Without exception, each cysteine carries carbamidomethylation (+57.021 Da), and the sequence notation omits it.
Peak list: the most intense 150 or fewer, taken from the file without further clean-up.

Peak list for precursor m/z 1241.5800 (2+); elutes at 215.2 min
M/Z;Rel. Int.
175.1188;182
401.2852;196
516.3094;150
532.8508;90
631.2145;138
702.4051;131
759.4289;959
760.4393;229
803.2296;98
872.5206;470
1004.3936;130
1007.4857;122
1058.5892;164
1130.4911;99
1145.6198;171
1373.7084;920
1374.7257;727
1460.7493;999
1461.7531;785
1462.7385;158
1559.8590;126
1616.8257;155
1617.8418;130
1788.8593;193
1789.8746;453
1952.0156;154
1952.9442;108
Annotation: 175.1188 is y1, 401.2852 is y3, 516.3094 is y4, 702.4051 is y6, 759.4289 is y7, 872.5206 is y8, 1058.5892 is y9, 1145.6198 is y10, 1373.7084 is y12, 1460.7493 is y13, 1616.8257 is y15, 1788.8593 is y17, 760.4393 is y7 M+1, 1461.7531 is y13 M+1, 1617.8418 is y15 M+1, 1789.8746 is y17 M+1
Possible identities:
1. WDNNYGDGVSPMSWIGSVDILR picked at isotope +1 - 90%
Chemical formula: C110H161N29O35S; Intensity explained: 76%; Cleavages seen: 12 of 21; Protein's organism: Homo sapiens; Precursor neutral mass: 2481.145 Da (M+1 peak)

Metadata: Organism of origin: Homo sapiens. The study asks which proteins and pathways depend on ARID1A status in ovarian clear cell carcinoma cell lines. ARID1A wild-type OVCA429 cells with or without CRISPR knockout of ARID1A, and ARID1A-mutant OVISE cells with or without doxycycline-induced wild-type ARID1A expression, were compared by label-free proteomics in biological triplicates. The sample: material: cultured cells; medium: RPMI 1640 with 10% fetal calf serum. Proteolysis: trypsin. Fragmentation technique: HCD.